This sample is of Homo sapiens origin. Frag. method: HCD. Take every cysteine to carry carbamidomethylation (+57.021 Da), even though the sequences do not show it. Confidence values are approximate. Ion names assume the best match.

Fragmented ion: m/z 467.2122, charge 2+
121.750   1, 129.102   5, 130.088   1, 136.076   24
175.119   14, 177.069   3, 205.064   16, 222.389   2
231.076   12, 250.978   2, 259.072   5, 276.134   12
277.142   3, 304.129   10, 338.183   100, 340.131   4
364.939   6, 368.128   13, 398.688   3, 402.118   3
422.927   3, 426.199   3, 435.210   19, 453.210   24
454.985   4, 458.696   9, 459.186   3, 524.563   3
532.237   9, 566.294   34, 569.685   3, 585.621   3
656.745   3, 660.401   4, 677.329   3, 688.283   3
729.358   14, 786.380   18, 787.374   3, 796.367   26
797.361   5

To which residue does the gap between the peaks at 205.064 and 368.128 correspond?
With a residue mass of 163.063, tyrosine (Y) matches the gap of 163.064.

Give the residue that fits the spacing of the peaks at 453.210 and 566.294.
Between the peaks lies a gap of 113.084, matching leucine or isoleucine (L/I), for which the residue mass is 113.084.

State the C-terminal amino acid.
The residue is arginine (R).

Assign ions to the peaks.
338.183: y2, 566.294: y4, 453.210: y3, 136.076: Imm-Y, 435.210: precursor-64^2, 786.380: y6, 205.064: b2, 729.358: y5, 175.119: y1, 368.128: b3, 304.129: b3-64, 532.237: b5-64, 458.696: precursor-17^2, 340.131: a3, 177.069: a2

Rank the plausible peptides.
M[Oxidation]GYLDYR
Certainty: confident

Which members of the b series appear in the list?
b2 and b3.

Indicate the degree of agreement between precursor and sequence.
The computed m/z is 467.2104; the error is therefore +3.9 ppm.

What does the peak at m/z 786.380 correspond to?
m/z 786.380 represents y6, namely the last 6 residues (GYLDYR), charge 1+.